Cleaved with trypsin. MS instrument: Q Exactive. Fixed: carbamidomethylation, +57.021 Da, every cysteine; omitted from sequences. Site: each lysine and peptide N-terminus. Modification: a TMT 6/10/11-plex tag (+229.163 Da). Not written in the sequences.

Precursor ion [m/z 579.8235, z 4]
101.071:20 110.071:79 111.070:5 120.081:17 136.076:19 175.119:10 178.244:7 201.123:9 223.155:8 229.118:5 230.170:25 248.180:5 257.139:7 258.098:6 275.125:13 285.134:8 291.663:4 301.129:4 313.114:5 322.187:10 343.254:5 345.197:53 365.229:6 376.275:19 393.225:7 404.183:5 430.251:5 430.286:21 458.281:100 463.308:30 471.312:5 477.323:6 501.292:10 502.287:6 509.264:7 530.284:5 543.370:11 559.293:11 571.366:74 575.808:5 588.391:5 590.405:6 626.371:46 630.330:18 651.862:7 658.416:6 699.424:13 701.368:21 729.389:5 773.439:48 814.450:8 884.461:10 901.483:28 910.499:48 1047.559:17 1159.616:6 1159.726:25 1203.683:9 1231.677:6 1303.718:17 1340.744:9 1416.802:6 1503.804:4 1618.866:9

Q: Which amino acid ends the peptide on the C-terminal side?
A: That is lysine (K).

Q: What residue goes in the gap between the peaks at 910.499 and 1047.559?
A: The spacing comes out at 137.060. That corresponds to histidine (H), residue mass 137.059.

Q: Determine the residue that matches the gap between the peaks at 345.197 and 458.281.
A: With a residue mass of 113.084, leucine or isoleucine (L/I) matches the gap of 113.084.

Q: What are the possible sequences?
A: DLIQSDIAALHHFYSK, 99%

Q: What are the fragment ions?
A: 101.071 [imm Q]; 110.071 [imm H]; 120.081 [imm F]; 136.076 [imm Y]; 201.123 [DI-CO internal]; 223.155 [y2-H2O 2+]; 229.118 [DI internal]; 230.170 [cleaved tag]; 257.139 [HF-CO internal]; 275.125 [HH internal]; 285.134 [HF internal]; 322.187 [ALH internal]; 345.197 [b1]; 376.275 [y1]; 393.225 [AALH internal]; 430.286 [a2]; 458.281 [b2]; 463.308 [y2]; 543.370 [a3]; 571.366 [b3]; 626.371 [y3]; 651.862 [y9 2+]; 699.424 [b4]; 773.439 [y4]; 884.461 [b6-NH3]; 901.483 [b6]; 910.499 [y5]; 1047.559 [y6]; 1231.677 [y8]

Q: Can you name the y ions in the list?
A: y1, y2, y3, y4, y5, y6, y8 and y9.

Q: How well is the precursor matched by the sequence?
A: Compared with the calculated m/z (579.8243), the error amounts to -1.3 ppm.